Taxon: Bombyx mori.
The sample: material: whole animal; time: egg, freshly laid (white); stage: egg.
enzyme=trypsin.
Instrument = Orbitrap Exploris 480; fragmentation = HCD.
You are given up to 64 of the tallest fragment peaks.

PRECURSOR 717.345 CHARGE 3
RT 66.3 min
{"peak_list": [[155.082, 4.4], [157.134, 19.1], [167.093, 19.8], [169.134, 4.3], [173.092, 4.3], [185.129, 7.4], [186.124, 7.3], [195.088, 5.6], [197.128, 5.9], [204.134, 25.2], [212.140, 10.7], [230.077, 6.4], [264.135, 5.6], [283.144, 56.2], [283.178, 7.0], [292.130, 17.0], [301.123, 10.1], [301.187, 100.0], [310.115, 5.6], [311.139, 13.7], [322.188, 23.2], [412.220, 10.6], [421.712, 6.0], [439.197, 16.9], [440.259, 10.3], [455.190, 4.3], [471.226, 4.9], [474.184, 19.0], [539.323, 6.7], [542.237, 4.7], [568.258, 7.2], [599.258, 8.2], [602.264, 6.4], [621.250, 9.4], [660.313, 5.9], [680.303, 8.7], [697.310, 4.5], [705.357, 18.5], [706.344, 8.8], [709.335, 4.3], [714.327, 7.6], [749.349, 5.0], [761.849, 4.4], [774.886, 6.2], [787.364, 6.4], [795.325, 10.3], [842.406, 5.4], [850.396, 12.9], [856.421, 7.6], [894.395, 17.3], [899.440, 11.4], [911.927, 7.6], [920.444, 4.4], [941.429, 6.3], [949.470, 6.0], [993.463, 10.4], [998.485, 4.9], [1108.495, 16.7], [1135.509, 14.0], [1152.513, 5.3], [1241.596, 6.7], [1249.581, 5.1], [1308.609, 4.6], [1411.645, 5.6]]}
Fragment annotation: 204.134 is y2, 301.187 is y3, 705.357 is y7, 421.712 is y8 2+, 899.440 is y9, 1241.596 is y12, 774.886 is y14 2+, 856.421 is y15 2+, 920.444 is y16 2+, 311.139 is b2, 439.197 is b3, 602.264 is b4, 1152.513 is b8, 1308.609 is b10, 787.364 is b13 2+, 186.124 is y2-H2O, 283.178 is y3-H2O, 412.220 is y4-H2O, 709.335 is y13-H2O 2+, 911.927 is y16-NH3 2+, 714.327 is b11-H2O 2+, 283.144 is a2, 155.082 is internal-PG, 167.093 is internal-GH-CO, 195.088 is internal-GH, 264.135 is internal-YQ-CO, 292.130 is internal-YQ, 310.115 is internal-H[Carbamidomethyl]D, 455.190 is internal-YQY
Potential peptides:
* FYQYIH[Carbamidomethyl]DQVGHGAFEPGK [70%]
* anything else [30%]